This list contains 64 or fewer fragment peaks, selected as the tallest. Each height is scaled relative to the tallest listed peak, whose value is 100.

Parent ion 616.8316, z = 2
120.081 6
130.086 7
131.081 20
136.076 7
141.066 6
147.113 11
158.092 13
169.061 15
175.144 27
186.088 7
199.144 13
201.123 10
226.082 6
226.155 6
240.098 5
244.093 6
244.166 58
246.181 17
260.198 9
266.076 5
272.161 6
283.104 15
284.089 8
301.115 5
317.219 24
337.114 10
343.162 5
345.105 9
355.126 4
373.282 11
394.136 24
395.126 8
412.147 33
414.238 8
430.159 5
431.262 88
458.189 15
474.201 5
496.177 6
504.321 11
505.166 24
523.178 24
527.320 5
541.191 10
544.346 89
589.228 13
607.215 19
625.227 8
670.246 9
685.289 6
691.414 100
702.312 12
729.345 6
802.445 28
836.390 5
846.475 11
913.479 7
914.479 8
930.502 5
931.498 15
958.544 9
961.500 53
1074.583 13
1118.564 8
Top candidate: [Carbamidomethyl]-TLDNDIMLIK
ID confidence: 80%
Neutral mass: 1231.649 Da
Marked peaks: {"y1-NH3": 130.086, "a1": 131.081, "y1": 147.113, "a2": 244.166, "y2": 260.198, "b2": 272.161, "internal LDN": 343.162, "internal DND": 345.105, "y3": 373.282, "internal LDND": 458.189, "internal NDIM": 474.201, "y4": 504.321, "b6": 729.345, "y7": 846.475, "y8": 961.500, "y9": 1074.583}

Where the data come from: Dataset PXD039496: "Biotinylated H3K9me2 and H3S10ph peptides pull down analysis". Origin (species): Mus musculus. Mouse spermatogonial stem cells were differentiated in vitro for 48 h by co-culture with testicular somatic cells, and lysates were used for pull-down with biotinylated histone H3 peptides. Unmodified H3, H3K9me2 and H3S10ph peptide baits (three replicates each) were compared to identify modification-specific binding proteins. Conditions of this sample: strain: EGFP-SSC cell line; material: spermatogonial stem cell lysate; time: 48 h differentiation co-culture; extract: biotin-streptavidin peptide pull-down, on-bead digest. Proteins were cut into peptides with trypsin. The instrument used was Orbitrap Fusion Lumos. Charge deconvolution was applied to those fragments whose charge was readable.